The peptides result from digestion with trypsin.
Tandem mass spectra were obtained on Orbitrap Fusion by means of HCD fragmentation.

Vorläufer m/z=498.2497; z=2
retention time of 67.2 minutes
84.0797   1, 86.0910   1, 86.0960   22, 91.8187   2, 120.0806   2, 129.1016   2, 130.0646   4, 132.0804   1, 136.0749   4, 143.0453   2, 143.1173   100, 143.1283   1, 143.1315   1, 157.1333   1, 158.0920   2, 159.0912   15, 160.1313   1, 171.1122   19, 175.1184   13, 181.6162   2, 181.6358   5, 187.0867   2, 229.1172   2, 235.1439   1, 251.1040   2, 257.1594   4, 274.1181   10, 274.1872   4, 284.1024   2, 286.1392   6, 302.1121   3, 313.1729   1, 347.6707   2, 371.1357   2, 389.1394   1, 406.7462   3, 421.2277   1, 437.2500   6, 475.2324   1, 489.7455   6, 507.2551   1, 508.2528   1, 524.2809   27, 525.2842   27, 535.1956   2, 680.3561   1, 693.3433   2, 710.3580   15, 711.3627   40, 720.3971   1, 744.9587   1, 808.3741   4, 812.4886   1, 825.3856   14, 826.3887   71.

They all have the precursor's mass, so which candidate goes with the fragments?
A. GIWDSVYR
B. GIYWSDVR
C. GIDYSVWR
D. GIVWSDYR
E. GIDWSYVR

Candidate E: GIDWSYVR. b and y ions matched: 5 for A, 4 for B, 5 for C, 3 for D and 8 for E.

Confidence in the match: 99%
Peak labels: 175.1184 y1 +R; 274.1872 y2 +V; 437.2500 y3 +Y; 524.2809 y4 +S; 710.3580 y5 +W; 825.3856 y6 +D; 171.1122 b2 +GI; 286.1392 b3 +D; 158.0920 y1-NH3; 257.1594 y2-NH3; 507.2551 y4-NH3; 143.1173 a2; 229.1172 internal ID; 251.1040 internal SY; 274.1181 internal WS; 302.1121 internal DW; 86.0960 Imm-L/I; 136.0749 Imm-Y; 159.0912 Imm-W